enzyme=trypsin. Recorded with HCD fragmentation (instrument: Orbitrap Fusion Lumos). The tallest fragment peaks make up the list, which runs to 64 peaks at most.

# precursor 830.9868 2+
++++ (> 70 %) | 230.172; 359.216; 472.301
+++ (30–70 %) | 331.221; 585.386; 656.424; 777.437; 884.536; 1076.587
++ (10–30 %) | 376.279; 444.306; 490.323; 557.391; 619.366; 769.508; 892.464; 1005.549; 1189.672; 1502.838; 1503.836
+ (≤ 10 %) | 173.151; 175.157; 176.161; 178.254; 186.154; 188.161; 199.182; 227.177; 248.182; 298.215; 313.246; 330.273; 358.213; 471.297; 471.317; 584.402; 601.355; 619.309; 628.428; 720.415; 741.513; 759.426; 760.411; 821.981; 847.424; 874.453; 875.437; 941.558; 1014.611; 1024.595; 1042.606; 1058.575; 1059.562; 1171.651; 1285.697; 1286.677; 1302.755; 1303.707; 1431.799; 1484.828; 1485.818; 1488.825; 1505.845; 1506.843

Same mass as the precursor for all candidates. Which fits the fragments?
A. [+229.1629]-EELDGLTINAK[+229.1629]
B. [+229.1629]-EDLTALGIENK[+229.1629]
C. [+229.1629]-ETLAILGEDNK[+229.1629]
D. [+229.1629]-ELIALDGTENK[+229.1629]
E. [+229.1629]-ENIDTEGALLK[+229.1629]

[+229.1629]-ELIALDGTENK[+229.1629], option D. Matches (b and y ions) = 4 for A, 8 for B, 7 for C, 20 for D and 4 for E.

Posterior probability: 0.99
Fragment matches: b2+ (472.301), cleaved tag (230.172), b1+ (359.216), b3+ (585.386), y5+ (777.437), b4+ (656.424), b6+ (884.536), y8+ (1076.587), a1+ (331.221), a2+ (444.306), y2+ (490.323), y6+ (892.464), y7+ (1005.549), y1+ (376.279), a3+ (557.391), b5+ (769.508), y9+ (1189.672), y3+ (619.366), y10+ (1302.755), y4+ (720.415), b7+ (941.558), b9+ (1171.651), b8+ (1042.606), a4+ (628.428), p-H2O++ (821.981), b10+ (1285.697), y5-H2O+ (759.426), a8+ (1014.611), y8-H2O+ (1058.575), y3-H2O+ (601.355), y8-NH3+ (1059.562), a5+ (741.513), internal-LI (227.177), y6-NH3+ (875.437), y6-H2O+ (874.453), y5-NH3+ (760.411), internal-LI-CO (199.182), b8-H2O+ (1024.595), internal-LIA (298.215)